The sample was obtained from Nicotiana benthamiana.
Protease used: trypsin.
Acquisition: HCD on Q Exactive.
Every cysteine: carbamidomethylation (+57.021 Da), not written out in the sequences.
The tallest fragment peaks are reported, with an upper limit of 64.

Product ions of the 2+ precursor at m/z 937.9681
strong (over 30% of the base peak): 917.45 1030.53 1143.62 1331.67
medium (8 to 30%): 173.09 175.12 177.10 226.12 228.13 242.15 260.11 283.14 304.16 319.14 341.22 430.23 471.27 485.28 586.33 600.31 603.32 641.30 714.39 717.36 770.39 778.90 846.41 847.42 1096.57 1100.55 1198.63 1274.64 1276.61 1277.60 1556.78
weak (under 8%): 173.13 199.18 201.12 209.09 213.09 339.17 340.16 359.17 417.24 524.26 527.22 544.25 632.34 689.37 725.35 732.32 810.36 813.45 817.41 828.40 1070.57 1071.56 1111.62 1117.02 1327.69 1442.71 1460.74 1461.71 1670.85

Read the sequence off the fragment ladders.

Precursor m/z 937.9681 at 2+ works out to 1873.922 Da neutral mass.

Reading the y ions from the C-terminus, with water plus a proton (19.018) as the start:
y1 175.12: +156.10 = R
y2 304.16: +129.04 = E
y3 417.24: +113.08 = L/I
y4 603.32: +186.08 = W
y5 717.36: +114.04 = N
y6 846.41: +129.05 = E
y7 917.45: +71.04 = A
y8 1030.53: +113.08 = L/I
y9 1143.62: +113.09 = L/I
y10 1274.64: +131.02 = M
y11 1331.67: +57.03 = G
y13 1556.78: +225.11 = a gap that may be P + Q (this step gives no order)
Between the last y ion and the whole peptide (MH+): 318.15 = a gap, left open

b ions, from the N-terminus, starting at a proton (1.007):
b? 319.14: +318.13 = a gap, left open
b? 544.25: +225.11 = a gap that may be P + Q (this step gives no order)
b? 732.32: +188.07 = a gap that may be G + M, or S + T (this step gives no order)

Reading, N- to C-terminus: <gap 318.13><gap 225.11>GMLLAENWLER (unresolved stretches are given as masses). I and L are not distinguished.

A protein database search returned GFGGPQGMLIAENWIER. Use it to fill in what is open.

318.13 Da is GFGG, whose residues add up to 318.133.
225.11 Da is PQ, whose residues add up to 225.111.
The whole peptide comes to 1873.915 Da, against 1873.922 measured.

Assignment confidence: high
Ion assignments: y1 at 175.12; a2 at 177.10; int. PQ at 226.12; int. GPQ at 283.14; y2 at 304.16; b4 at 319.14; int. GGPQ at 340.16; int. FGGP at 359.17; y3 at 417.24; b6-NH3 at 527.22; b6 at 544.25; y4 at 603.32; y5 at 717.36; b8 at 732.32; y13-NH3++ at 770.39; y13++ at 778.90; y6-H2O at 828.40; y6 at 846.41; y7 at 917.45; y8 at 1030.53; y9 at 1143.62; y10 at 1274.64; y11 at 1331.67; y12-NH3 at 1442.71; y13 at 1556.78; y15 at 1670.85